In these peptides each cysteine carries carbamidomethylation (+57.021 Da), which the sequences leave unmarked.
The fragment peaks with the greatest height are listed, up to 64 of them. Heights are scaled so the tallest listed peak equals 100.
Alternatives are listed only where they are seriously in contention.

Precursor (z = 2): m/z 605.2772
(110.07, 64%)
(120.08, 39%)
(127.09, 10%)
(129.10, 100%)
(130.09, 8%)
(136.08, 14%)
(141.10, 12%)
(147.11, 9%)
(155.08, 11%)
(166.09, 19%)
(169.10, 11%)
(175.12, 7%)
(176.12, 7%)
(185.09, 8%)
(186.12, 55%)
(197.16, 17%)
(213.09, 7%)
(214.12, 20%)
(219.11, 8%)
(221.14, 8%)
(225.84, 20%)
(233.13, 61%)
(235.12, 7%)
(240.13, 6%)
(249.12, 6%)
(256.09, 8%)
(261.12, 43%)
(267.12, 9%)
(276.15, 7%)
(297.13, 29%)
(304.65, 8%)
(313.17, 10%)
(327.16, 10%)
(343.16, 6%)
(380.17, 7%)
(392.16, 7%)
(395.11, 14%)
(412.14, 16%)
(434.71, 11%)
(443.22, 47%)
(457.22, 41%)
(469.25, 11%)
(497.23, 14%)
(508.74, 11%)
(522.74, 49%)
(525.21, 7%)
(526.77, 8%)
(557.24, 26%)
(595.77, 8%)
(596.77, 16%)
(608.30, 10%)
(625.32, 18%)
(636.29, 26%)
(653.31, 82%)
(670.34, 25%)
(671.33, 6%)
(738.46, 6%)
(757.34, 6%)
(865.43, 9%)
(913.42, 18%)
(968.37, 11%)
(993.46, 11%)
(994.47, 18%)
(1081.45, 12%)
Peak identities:
m/z 110.07: immonium H
m/z 120.08: immonium F
m/z 136.08: immonium Y
m/z 166.09: y1
m/z 297.13: y2
m/z 327.16: b5²⁺
m/z 392.16: int PYM
m/z 412.14: int CNH
m/z 457.22: b7²⁺
m/z 522.74: b8²⁺
m/z 557.24: y4
m/z 596.77: precursor-NH3²⁺
m/z 625.32: a5
m/z 636.29: b5-NH3
m/z 653.31: b5
m/z 913.42: b7
m/z 968.37: y7
m/z 1081.45: y8
Suggested sequence: KICNHPYMF
Reliability: 98%
Other possibilities: none close
Mods: only the fixed ones
Theoretical neutral mass: 1208.5471 Da
Precursor error: -6.0 ppm
Bonds covered: 5 of 8
Observed mass: 1208.540 Da
Cleavage: one end was not made by the enzyme
Order not shown by the fragments: C3-H5, P6-Y7

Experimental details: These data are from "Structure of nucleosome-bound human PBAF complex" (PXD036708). The sample analysed here came from Homo sapiens. Structural study of the recombinant 13-subunit human PBAF chromatin remodeling complex bound to an in vitro acetylated nucleosome in the ADP-BeF3 state. Cross-linking mass spectrometry of the PBAF-nucleosome complex supported cryo-EM model building; the three runs are repeat injections of one cross-linked sample. Protease used: trypsin. Spectra from Q Exactive, fragmentation method HCD.